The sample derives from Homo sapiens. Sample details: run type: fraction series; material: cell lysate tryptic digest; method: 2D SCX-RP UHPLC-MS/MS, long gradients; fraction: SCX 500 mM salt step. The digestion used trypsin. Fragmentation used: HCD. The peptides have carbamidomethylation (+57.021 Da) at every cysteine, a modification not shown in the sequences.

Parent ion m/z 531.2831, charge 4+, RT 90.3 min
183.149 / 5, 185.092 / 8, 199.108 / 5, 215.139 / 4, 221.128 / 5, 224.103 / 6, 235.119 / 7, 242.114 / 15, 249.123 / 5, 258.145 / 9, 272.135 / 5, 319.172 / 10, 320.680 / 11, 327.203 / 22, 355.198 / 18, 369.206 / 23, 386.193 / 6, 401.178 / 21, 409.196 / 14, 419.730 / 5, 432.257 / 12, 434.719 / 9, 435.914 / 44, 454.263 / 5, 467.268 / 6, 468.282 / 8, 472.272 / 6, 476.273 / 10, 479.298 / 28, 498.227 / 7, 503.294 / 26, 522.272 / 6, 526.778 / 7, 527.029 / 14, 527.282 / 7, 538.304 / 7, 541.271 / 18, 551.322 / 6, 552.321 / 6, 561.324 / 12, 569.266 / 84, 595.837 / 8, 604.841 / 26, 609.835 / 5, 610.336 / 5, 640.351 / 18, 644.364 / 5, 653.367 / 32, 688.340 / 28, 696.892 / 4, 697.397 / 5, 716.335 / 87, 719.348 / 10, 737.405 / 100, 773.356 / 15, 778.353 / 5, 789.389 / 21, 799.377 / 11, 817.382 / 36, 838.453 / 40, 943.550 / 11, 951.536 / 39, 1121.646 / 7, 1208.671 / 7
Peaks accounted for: 319.172: y3, 432.257: y4, 503.294: y5, 640.351: y6, 320.680: y6++, 737.405: y7, 369.206: y7++, 838.453: y8, 419.730: y8++, 951.536: y9, 476.273: y9++, 1121.646: y11, 561.324: y11++, 1208.671: y12, 604.841: y12++, 653.367: y13++, 435.914: y13+++, 272.135: b2, 401.178: b3, 498.227: b4, 569.266: b5, 716.335: b6, 817.382: b7, 409.196: b7++, 467.268: y9-H2O++, 552.321: y11-H2O++, 595.837: y12-H2O++, 644.364: y13-H2O++, 799.377: b7-H2O, 541.271: a5, 688.340: a6, 789.389: a7, 526.778: p-H2O++++, 527.029: p-NH3++++, 185.092: int. PS, 199.108: int. TP, 215.139: int. LT, 221.128: int. FT-CO, 224.103: int. PSG-H2O, 235.119: int. PH, 242.114: int. PSG, 249.123: int. FT, 258.145: int. SGI, 355.198: int. PSGI, 468.282: int. PSGIL, 527.282: p-NH3++++ iso1
Assignment: RDQ[Deamidated]PAFTPSGILTPHALGSR, 0.99
Modifications: deamidation on Q3
Formula: C93H148N28O29
Calculated monoisotopic mass: 2121.0967 Da
Intensity explained: 85%
Bond coverage: 15 of 19
From protein: 5'-3' exoribonuclease 2 (XRN2, Q9H0D6)
Residues: 427-446
Observed mass: 2121.103 Da